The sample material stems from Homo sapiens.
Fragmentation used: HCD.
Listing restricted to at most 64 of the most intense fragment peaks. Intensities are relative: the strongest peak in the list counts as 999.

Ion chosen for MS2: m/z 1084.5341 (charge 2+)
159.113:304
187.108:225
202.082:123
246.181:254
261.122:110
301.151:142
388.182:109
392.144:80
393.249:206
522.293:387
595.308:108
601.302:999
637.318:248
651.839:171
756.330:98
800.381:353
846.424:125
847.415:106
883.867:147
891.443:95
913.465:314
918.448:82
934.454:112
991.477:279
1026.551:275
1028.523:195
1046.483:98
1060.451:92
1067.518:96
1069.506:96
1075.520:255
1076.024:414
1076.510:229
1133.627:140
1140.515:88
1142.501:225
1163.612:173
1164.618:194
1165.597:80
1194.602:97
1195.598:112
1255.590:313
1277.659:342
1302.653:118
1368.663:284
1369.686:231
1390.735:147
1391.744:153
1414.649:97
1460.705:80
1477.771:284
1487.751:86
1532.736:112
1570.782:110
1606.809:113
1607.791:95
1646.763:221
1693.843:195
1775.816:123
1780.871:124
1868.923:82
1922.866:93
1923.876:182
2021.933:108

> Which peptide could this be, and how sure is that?
SVNSSSESLNHLLYDEFVK
Posterior probability: 0.99

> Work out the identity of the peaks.
246.181 is y2, 393.249 is y3, 522.293 is y4, 637.318 is y5, 800.381 is y6, 913.465 is y7, 1026.551 is y8, 1163.612 is y9, 1277.659 is y10, 1390.735 is y11, 1477.771 is y12, 1606.809 is y13, 1693.843 is y14, 1780.871 is y15, 934.454 is y16²⁺, 991.477 is y17²⁺, 187.108 is b2, 301.151 is b3, 388.182 is b4, 1142.501 is b11, 1255.590 is b12, 1368.663 is b13, 1646.763 is b15, 1775.816 is b16, 1922.866 is b17, 2021.933 is b18, 159.113 is a2, 1075.520 is prec-H2O²⁺, 1076.024 is prec-NH3²⁺, 202.082 is int(NS), 392.144 is int(DEF), 1164.618 is y9+i, 1391.744 is y11+i, 1923.876 is b17+i

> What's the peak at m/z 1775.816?
Peak at m/z 1775.816, assigned b16: the first 16 residues (SVNSSSESLNHLLYDE), charge 1+.

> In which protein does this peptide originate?
DNA-dependent protein kinase catalytic subunit (PRKDC, P78527), residues 552 to 570.